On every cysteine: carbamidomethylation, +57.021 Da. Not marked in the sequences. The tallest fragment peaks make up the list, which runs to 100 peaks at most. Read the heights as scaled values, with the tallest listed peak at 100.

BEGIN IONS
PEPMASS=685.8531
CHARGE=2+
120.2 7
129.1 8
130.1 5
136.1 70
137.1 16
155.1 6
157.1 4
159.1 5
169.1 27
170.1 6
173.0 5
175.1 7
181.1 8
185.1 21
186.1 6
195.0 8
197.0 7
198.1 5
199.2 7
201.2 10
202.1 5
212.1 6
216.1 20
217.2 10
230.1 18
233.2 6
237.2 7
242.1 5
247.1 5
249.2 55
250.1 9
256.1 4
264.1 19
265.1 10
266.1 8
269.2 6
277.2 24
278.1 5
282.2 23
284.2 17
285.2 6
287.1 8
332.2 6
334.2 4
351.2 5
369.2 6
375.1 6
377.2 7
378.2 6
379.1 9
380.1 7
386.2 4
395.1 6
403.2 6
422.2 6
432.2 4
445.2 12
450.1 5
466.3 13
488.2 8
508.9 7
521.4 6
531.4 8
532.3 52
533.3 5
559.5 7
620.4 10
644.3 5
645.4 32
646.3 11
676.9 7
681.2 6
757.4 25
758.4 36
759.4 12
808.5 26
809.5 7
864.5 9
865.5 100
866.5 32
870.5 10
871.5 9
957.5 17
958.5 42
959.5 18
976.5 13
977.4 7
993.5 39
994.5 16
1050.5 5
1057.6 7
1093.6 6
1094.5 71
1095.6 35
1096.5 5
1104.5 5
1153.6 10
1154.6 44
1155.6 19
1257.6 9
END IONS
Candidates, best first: {"LYTQGYISYPR(+10.01)": "99%"}
Modified residues: a heavy SILAC label on R11
Calculated mass: 1369.6906 Da
Order not shown by the fragments: none
Peak identities: 136.1 = immonium Y | 185.1 = y1 | 249.2 = a2 | 264.1 = y2-H2O | 277.2 = b2 | 282.2 = y2 | 378.2 = b3 | 445.2 = y3 | 532.3 = y4 | 533.3 = y4 13C | 620.4 = y10-H2O++ | 645.4 = y5 | 646.3 = y5 13C | 676.9 = precursor-H2O++ | 808.5 = y6 | 809.5 = y6 13C | 865.5 = y7 | 866.5 = y7 13C | 976.5 = y8-NH3 | 977.4 = y8-NH3 13C | 993.5 = y8 | 994.5 = y8 13C | 1094.5 = y9 | 1095.6 = y9 13C | 1257.6 = y10

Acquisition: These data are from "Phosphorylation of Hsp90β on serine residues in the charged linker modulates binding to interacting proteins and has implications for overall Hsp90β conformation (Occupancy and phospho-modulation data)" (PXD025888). The specimen is from Homo sapiens. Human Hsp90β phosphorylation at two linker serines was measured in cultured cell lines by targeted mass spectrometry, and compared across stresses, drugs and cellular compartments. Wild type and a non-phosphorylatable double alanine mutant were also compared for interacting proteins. The instrument was Orbitrap Fusion. Expect fragment mass errors of up to 0.5 m/z.